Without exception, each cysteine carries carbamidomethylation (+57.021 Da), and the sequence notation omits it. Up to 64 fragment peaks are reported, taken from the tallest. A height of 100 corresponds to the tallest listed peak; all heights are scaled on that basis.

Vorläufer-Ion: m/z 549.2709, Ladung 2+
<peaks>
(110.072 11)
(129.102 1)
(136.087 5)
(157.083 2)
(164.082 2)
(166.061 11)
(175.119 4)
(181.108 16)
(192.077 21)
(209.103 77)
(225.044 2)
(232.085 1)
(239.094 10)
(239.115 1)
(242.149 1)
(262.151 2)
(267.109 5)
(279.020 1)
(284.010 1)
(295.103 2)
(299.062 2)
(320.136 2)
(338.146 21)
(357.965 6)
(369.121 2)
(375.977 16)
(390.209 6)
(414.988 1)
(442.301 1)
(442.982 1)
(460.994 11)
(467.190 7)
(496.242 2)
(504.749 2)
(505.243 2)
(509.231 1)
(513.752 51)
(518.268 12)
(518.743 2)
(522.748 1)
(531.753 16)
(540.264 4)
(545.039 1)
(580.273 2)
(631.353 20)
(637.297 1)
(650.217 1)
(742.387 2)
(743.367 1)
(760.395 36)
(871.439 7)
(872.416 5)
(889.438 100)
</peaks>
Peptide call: AHEELQQSR (0.99)
Modified residues: none
Molecular formula: C44H72N16O17
Calculated mass: 1096.5261 Da
Share of listed intensity explained: 75%
Cleavages seen: 8 of 8
Taxon: Homo sapiens
Residues the ladder does not order: none
Matched peaks:
y1 +R: 175.119
y2 +S: 262.151
y3 +Q: 390.209
y4 +Q: 518.268
y5 +L: 631.353
y6 +E: 760.395
y7 +E: 889.438
y8^2 +H: 513.752
b2 +AH: 209.103
b3 +E: 338.146
b4 +E: 467.190
b5 +L: 580.273
y6-H2O: 742.387
y6-NH3: 743.367
y7-NH3: 872.416
y8-H2O^2: 504.749
y8-NH3^2: 505.243
b3-H2O: 320.136
a2: 181.108
precursor-H2O^2: 540.264
internal HE-CO: 239.115
internal LQ: 242.149
internal HE: 267.109
H immonium: 110.072

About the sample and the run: Sample from Homo sapiens. Fragmentation method: HCD.